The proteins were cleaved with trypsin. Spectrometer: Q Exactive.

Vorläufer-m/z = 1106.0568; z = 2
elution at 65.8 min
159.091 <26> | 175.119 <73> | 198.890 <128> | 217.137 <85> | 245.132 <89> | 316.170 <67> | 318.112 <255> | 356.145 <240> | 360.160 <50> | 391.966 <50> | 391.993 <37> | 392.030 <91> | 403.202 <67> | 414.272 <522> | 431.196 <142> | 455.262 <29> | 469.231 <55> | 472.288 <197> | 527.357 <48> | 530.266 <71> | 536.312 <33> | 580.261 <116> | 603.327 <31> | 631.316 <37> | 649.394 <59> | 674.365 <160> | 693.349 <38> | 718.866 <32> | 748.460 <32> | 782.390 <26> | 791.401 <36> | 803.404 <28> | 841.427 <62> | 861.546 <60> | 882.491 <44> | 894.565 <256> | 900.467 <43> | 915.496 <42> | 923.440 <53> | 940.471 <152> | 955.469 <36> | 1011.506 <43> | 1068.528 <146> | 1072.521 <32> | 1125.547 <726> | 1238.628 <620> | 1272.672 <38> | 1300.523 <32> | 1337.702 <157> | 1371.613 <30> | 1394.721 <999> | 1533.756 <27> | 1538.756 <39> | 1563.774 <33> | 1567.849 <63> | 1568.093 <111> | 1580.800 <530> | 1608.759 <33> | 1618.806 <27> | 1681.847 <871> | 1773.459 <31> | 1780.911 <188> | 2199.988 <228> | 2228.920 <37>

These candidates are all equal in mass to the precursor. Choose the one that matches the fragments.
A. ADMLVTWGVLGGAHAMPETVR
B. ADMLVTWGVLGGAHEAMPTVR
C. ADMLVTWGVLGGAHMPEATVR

B, peptide ADMLVTWGVLGGAHEAMPTVR.

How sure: almost certain, 99%
Marked peaks: 175.12 [y1 +R]; 472.29 [y4 +PTV]; 603.33 [y5 +M]; 674.37 [y6 +A]; 803.40 [y7 +E]; 940.47 [y8 +H]; 1011.51 [y9 +A]; 1068.53 [y10 +G]; 1125.55 [y11 +G]; 1238.63 [y12 +L]; 1337.70 [y13 +V]; 1394.72 [y14 +G]; 1580.80 [y15 +W]; 1681.85 [y16 +T]; 841.43 [y16++]; 1780.91 [y17 +V]; 318.11 [b3 +ADM]; 431.20 [b4 +L]; 530.27 [b5 +V]; 631.32 [b6 +T]; 455.26 [y4-NH3]; 923.44 [y8-NH3]; 1563.77 [y15-NH3]; 782.39 [y15-NH3++]; 955.47 [b9-H2O]; 403.20 [a4]; 217.14 [int(ML-CO)]; 245.13 [int(ML)]; 360.16 [int(DML)]; 159.09 [imm. W]